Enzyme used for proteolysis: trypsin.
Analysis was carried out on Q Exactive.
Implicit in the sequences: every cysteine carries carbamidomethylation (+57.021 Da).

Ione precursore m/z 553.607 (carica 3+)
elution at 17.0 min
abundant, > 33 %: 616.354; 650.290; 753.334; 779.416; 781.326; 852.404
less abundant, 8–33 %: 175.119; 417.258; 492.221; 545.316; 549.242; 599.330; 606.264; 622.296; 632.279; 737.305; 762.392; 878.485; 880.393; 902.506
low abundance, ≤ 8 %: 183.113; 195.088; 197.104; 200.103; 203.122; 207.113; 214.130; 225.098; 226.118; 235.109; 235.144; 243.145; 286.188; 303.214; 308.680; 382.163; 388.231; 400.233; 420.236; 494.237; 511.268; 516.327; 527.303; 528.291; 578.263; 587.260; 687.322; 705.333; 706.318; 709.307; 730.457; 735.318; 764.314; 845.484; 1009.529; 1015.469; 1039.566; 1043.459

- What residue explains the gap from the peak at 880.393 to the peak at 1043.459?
  The gap comes to 163.066. The residue that fits is tyrosine (Y), residue mass 163.063.

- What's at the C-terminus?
  That is arginine (R).

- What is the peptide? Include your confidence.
  GRYDGTMVYAQNKR (99%)

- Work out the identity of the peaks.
  779.416 -> y6+, 781.326 -> b7+, 616.354 -> y5+, 753.334 -> a7+, 650.290 -> b6+, 852.404 -> a8+, 880.393 -> b8+, 632.279 -> b6-H2O+, 545.316 -> y4+, 878.485 -> y7+, 492.221 -> b4+, 175.119 -> y1+, 622.296 -> a6+, 417.258 -> y3+, 549.242 -> b5+, 599.330 -> y5-NH3+, 762.392 -> y6-NH3+, 528.291 -> y4-NH3+, 197.104 -> b2-NH3+, 1015.469 -> a9+, 400.233 -> y3-NH3+, 207.113 -> int(YA-CO), 303.214 -> y2+, 200.103 -> int(AQ), 243.145 -> int(NK), 527.303 -> y4-H2O+, 308.680 -> y5++, 1009.529 -> y8+, 214.130 -> b2+, 286.188 -> y2-NH3+, 1043.459 -> b9+, 382.163 -> b7-H2O++, 235.109 -> int(YA)

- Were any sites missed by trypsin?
  n = 2; after R2 and K13.

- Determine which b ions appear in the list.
  b2, b4, b5, b6, b7, b8 and b9.

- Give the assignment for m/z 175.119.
  The peak at m/z 175.119 belongs to y1+, i.e. the last residue (R), charge 1+.

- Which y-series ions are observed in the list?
  y1, y2, y3, y4, y5, y6, y7 and y8.